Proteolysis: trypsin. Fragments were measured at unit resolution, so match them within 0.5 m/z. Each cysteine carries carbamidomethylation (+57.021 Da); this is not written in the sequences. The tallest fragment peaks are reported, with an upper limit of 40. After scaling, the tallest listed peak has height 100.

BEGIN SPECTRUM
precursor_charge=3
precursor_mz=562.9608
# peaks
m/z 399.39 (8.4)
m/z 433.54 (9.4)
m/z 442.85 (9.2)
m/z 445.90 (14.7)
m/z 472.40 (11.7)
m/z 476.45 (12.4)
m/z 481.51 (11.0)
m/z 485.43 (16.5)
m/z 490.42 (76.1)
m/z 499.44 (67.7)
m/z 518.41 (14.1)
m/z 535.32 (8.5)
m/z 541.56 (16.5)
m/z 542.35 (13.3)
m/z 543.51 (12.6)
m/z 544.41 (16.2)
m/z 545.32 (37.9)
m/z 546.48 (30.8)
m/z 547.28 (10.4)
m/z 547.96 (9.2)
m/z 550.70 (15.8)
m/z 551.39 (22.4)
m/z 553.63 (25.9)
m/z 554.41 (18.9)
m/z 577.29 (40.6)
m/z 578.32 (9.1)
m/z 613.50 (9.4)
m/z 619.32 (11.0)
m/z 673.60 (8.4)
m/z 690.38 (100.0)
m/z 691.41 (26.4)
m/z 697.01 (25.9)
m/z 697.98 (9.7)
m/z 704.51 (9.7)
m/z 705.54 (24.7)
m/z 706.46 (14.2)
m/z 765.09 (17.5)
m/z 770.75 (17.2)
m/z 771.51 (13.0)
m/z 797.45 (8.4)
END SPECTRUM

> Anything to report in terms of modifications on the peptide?
No modification to report.

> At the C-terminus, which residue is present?
The residue is lysine (K).

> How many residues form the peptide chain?
The peptide is 15 residues long.

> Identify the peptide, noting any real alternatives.
DNHFIVASLIDSVEK - 0.99

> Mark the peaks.
690.38 is y6, 490.42 is b9-H2O²⁺, 499.44 is b9²⁺, 577.29 is y5, 691.41 is y6 iso1, 445.90 is y8²⁺, 481.51 is y9²⁺, 613.50 is b11²⁺, 442.85 is b8²⁺, 578.32 is y5 iso1, 797.45 is b7, 399.39 is b7²⁺

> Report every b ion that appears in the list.
b7, b8, b9 and b11.

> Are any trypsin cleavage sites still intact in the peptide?
Count: 0.

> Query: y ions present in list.
y5, y6, y8 and y9.

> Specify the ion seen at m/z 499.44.
Identity of m/z 499.44: b9²⁺ - the first 9 residues (DNHFIVASL), charge 2+.